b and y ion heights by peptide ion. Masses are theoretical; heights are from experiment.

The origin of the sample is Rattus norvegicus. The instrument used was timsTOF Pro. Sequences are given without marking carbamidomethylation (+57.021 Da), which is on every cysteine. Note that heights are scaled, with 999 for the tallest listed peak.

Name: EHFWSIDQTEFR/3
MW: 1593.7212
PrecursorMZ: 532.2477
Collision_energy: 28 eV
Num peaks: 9
414.1772 376 b3+
451.2299 446 y3+
458.2034 645 b7++
552.2776 631 y4+
600.2565 482 b4+
680.3362 645 y5+
687.2885 999 b5+
795.3632 290 y6+
915.3995 369 b7+

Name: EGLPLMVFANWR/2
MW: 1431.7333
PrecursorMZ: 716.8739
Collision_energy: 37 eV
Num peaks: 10
300.1554 999 b3+
361.1983 709 y2+
475.2412 398 y3+
546.2783 892 y4+
641.3327 817 b6+
693.3467 849 y5+
792.4152 569 y6+
923.4556 494 y7+
1036.5397 440 y8+
1133.5924 473 y9+

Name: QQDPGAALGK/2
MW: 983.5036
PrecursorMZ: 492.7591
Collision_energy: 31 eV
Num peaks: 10
204.1343 168 y2+
317.2183 82 y3+
372.1514 147 b3+
388.2554 156 y4+
459.2926 96 y5+
516.3140 497 y6+
597.2627 197 b6+
613.3668 999 y7+
728.3937 174 y8+
856.4523 98 y9+